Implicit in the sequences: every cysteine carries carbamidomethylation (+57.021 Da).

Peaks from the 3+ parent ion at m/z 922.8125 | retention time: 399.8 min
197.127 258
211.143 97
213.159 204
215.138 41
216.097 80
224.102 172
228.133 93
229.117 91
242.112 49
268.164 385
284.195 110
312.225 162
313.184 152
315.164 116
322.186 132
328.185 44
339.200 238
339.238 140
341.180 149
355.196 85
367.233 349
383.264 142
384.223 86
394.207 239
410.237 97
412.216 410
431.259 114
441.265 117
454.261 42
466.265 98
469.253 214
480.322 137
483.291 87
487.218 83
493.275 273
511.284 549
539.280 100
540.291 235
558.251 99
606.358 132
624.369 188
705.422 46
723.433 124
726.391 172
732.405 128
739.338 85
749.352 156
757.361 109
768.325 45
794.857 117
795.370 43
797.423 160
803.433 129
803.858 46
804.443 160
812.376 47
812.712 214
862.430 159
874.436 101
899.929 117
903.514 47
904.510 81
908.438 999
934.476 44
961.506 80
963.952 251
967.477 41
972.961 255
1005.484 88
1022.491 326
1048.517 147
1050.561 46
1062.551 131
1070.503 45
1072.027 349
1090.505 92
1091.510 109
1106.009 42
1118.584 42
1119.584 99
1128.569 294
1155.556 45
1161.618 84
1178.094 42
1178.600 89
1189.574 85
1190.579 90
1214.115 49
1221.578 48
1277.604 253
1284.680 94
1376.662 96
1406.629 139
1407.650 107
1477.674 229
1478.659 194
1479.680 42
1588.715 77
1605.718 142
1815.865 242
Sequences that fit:
#1 GSPVAVIVVEPIQAEGGDNHASVAFFR (0.99)
Molecular formula: C124H192N34O38
Theoretical neutral mass: 2765.4137 Da
Error: +0.7 ppm
Bond coverage: 19 of 26
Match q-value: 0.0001
Interpreted peaks: 908.438 -> y17²⁺; 511.284 -> b6; 412.216 -> b5; 268.164 -> int. PVA; 367.233 -> int. PVAV; 1072.027 -> y20²⁺; 1022.491 -> y19²⁺; 1128.569 -> y21²⁺; 493.275 -> b6-H2O; 197.127 -> int. PV; 972.961 -> y18²⁺; 1277.604 -> y12; 963.952 -> y18-H2O²⁺; 1815.865 -> y17; 394.207 -> b5-H2O; 339.200 -> int. PIQ; 540.291 -> y4; 1477.674 -> y14; 469.253 -> y3; 213.159 -> int. VI; 624.369 -> b7; 224.102 -> b3-H2O; 726.391 -> y6; 312.225 -> int. VIV; 797.423 -> y7; 313.184 -> a4; 341.180 -> b4; 1048.517 -> y9; 1605.718 -> y15; 383.264 -> int. VAVI; 1406.629 -> y13; 322.186 -> y2; 606.358 -> b7-H2O; 723.433 -> b8; 441.265 -> int. IVVE; 899.929 -> y17-NH3²⁺; 794.857 -> y15-NH3²⁺; 284.195 -> int. AVI; 539.280 -> int. PIQAE; 410.237 -> int. PIQA; 211.143 -> int. PI; 229.117 -> int. VE; 1178.600 -> y22²⁺ iso1; 483.291 -> a6; 384.223 -> a5; 739.338 -> y14²⁺; 355.196 -> int. SPVA; 1588.715 -> y15-NH3; 242.112 -> b3; 1214.115 -> b25-H2O²⁺; 705.422 -> b8-H2O; 328.185 -> int. VVE; 934.476 -> y8; 1178.094 -> y22²⁺

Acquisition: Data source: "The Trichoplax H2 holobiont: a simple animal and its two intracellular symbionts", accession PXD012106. The sample was sourced from Trichoplax sp. H2. Sample details: material: whole animals. Digested with trypsin. The measurements used Q Exactive as the mass spectrometer and HCD for fragmentation.